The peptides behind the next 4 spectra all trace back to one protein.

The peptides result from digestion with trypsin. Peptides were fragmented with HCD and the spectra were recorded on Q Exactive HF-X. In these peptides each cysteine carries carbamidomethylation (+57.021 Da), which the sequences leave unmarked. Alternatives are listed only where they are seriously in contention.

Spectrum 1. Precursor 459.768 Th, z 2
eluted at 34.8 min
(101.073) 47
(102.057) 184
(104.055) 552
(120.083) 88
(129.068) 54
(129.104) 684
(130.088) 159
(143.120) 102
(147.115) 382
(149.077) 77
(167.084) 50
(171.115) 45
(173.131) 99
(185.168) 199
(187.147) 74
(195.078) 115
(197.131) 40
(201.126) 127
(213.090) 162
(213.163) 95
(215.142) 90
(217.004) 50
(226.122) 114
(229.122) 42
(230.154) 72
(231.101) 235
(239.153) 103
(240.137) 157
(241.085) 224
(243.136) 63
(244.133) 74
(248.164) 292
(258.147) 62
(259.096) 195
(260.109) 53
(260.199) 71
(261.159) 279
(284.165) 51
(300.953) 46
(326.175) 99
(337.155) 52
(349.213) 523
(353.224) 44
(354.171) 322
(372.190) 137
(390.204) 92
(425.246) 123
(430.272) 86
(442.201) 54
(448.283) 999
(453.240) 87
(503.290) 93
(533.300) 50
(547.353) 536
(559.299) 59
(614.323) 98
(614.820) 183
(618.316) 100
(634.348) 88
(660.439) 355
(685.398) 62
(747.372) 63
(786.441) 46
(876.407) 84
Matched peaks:
| m/z | ion |
|---|---|
| 147.12 | y1 |
| 248.16 | y2 |
| 349.21 | y3 |
| 448.28 | y4 |
| 547.35 | y5 |
| 660.44 | y6 |
| 259.10 | b2 |
| 129.10 | y1-H2O |
| 130.09 | y1-NH3 |
| 230.15 | y2-H2O |
| 430.27 | y4-H2O |
| 241.09 | b2-H2O |
| 354.17 | b3-H2O |
| 453.24 | b4-H2O |
| 102.06 | a1 |
| 231.10 | a2 |
| 173.13 | int(VT-CO) |
| 185.17 | int(LV-CO) |
| 201.13 | int(VT) |
| 213.16 | int(LV) |
| 215.14 | int(EL-CO) |
| 243.14 | int(EL) |
Call: EELVVTTK (confidence 99%)
Probably mixed in: MQKLEEDLENK (3+), giving b2 260.11, y2 261.16, y3 390.20, y4 503.29, y5 618.32, y7 876.41

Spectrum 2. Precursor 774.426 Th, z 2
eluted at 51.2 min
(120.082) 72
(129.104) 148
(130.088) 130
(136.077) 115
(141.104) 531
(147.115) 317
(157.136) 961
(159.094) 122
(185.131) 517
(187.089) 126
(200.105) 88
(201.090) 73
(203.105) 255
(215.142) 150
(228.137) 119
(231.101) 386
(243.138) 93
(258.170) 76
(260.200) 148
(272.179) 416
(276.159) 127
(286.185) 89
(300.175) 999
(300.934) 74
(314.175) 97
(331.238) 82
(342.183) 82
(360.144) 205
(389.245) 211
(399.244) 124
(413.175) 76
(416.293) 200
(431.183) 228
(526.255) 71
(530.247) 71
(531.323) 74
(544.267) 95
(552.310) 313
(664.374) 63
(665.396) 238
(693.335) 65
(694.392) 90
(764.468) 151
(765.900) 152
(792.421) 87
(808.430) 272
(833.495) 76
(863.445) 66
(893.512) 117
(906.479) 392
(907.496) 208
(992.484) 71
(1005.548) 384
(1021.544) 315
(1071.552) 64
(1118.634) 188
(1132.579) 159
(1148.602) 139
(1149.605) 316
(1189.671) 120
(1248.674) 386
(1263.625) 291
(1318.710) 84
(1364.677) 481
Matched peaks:
| m/z | ion |
|---|---|
| 147.12 | y1 |
| 260.20 | y2 |
| 416.29 | y4 |
| 531.32 | y5 |
| 694.39 | y6 |
| 808.43 | y7 |
| 907.50 | y8 |
| 1021.54 | y9 |
| 1149.61 | y10 |
| 1248.67 | y11 |
| 300.18 | b2 |
| 399.24 | b3 |
| 129.10 | y1-H2O |
| 130.09 | y1-NH3 |
| 1132.58 | y10-NH3 |
| 272.18 | a2 |
| 342.18 | int(VQN) |
| 136.08 | imm Y |
| 159.09 | imm W |
Call: IWVQNVNYDGVIK (confidence 99%)
Probably mixed in: TEEALVNQDAFALK (2+), giving b2 231.10, y3 331.24, b3 360.14, b4 431.18, b5 544.27, y6 664.37, y8 906.48, y9 1005.55, y10 1118.63, y11 1189.67, y12 1318.71

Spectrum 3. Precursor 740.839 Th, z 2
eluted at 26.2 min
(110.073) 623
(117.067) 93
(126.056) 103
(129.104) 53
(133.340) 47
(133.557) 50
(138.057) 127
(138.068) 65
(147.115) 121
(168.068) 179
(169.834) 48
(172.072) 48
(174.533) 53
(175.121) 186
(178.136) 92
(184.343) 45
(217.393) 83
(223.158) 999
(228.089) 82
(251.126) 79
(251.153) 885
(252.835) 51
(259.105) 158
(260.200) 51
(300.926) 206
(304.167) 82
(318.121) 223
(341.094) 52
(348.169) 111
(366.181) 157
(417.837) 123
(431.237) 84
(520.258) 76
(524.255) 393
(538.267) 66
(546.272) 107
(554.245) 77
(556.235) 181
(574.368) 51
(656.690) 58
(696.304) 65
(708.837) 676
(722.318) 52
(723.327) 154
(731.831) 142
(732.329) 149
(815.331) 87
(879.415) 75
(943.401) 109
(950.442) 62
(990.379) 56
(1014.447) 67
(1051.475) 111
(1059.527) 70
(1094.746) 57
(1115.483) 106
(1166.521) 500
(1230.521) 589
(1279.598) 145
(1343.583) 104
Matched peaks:
| m/z | ion |
|---|---|
| 175.12 | y1 |
| 304.17 | y2 |
| 815.33 | y6 |
| 943.40 | y7 |
| 1014.45 | y8 |
| 1115.48 | y9 |
| 1230.52 | y10 |
| 1343.58 | y11 |
| 251.15 | b2 |
| 366.18 | b3 |
| 538.27 | b5 |
| 950.44 | y8-CH4SO |
| 1166.52 | y10-CH4SO |
| 1279.60 | y11-CH4SO |
| 348.17 | b3-H2O |
| 520.26 | b5-H2O |
| 223.16 | a2 |
| 708.84 | prec-CH4SO^2+ |
| 731.83 | prec-H2O^2+ |
| 732.33 | prec-NH3^2+ |
| 110.07 | imm H |
Call: HIDTAQSYM(ox)NER (confidence 99%)

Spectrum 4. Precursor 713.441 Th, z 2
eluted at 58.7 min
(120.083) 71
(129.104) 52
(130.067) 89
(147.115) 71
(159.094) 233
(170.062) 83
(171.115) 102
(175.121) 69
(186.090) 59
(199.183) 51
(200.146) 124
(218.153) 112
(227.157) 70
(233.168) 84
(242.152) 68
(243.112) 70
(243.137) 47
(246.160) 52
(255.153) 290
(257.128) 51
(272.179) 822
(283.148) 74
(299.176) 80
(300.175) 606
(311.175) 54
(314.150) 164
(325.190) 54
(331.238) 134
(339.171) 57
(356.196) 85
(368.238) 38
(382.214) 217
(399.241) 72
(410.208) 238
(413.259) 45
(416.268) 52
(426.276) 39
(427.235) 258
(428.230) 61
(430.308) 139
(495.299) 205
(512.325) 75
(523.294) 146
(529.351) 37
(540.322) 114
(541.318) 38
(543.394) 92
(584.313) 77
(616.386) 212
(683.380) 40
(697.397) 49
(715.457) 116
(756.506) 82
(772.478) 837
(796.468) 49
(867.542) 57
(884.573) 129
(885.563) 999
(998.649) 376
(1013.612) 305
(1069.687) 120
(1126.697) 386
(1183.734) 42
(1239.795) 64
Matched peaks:
| m/z | ion |
|---|---|
| 147.12 | y1 |
| 218.15 | y2 |
| 331.24 | y3 |
| 430.31 | y4 |
| 543.39 | y5 |
| 756.51 | y7 |
| 884.57 | y8 |
| 1013.61 | y9 |
| 1126.70 | y10 |
| 1239.80 | y11 |
| 300.18 | b2 |
| 413.26 | b3 |
| 129.10 | y1-H2O |
| 867.54 | y8-NH3 |
| 272.18 | a2 |
| 426.28 | int(NVIV) |
| 159.09 | imm W |
Call: WLIEQNVIVLAK (confidence 90%)
Probably mixed in: LGANAILGVSIAVAR (2+), giving b2 171.12, y1 175.12, b3 242.15, y2 246.16, b4 356.20, y4 416.27, b5 427.24, y5 529.35, b6 540.32, y6 616.39, y7 715.46, y8 772.48, y9 885.56, y10 998.65, y11 1069.69, y12 1183.73

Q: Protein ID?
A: Aldo/keto reductase (RAK27_09680, A0AAW9K415, Carnobacterium maltaromaticum).

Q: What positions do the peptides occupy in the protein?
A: HIDTAQSYMNER (41-52), EELVVTTK (66-73), IWVQNVNYDGVIK (74-86), WLIEQNVIVLAK (216-227).

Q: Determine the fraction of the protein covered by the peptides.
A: That is 45 of 283 residues, so 16%.